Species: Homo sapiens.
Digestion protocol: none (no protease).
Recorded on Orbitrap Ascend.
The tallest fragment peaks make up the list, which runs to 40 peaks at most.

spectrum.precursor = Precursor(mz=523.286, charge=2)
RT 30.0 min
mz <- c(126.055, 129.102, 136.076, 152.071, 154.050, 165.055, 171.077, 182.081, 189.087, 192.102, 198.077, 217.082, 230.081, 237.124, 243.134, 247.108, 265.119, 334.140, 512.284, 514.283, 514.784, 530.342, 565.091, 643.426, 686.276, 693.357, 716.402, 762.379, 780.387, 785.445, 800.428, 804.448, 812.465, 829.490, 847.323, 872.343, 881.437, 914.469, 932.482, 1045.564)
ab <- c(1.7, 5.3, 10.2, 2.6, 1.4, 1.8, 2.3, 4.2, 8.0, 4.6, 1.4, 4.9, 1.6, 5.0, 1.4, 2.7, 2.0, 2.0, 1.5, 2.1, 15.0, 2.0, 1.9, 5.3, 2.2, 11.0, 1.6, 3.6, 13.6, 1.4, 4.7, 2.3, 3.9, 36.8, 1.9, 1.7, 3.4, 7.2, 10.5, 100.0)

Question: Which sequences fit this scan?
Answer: SEGELRKNL
ID confidence: confident

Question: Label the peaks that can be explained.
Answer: 530.342 y4, 643.426 y5, 829.490 y7, 217.082 b2, 800.428 b7, 914.469 b8, 812.465 y7-NH3, 189.087 a2, 514.283 parent-H2O++, 1045.564 parent